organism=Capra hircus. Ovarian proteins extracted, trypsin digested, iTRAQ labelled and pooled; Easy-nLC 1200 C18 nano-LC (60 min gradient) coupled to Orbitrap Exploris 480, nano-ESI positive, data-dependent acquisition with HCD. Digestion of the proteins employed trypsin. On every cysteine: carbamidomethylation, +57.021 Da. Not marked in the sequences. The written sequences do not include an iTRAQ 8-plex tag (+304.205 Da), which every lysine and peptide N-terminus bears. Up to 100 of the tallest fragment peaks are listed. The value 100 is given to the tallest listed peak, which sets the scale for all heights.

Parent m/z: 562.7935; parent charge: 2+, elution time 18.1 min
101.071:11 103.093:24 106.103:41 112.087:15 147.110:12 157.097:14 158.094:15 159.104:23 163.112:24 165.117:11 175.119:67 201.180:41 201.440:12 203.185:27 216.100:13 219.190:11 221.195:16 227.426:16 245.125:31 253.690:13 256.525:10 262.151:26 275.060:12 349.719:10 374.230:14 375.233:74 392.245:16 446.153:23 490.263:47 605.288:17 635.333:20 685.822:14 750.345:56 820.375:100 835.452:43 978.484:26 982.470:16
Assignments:
101.071	immonium Q
112.087	immonium R-17
158.094	y1-17
175.119	y1
245.125	y2-17
262.151	y2
375.233	y3
392.245	b1
490.263	y4
605.288	y5
635.333	b3
Best match: SQDDISR (high)
PTMs: only the fixed ones
Molecular formula: C38[13C]7H77N14[15N]O18
Calculated monoisotopic mass: 1123.5776 Da
Mass error: -4.6 ppm
Bonds covered: 6 of 6
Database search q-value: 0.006
Observed mass: 1123.572 Da
Stretches of unproven order: none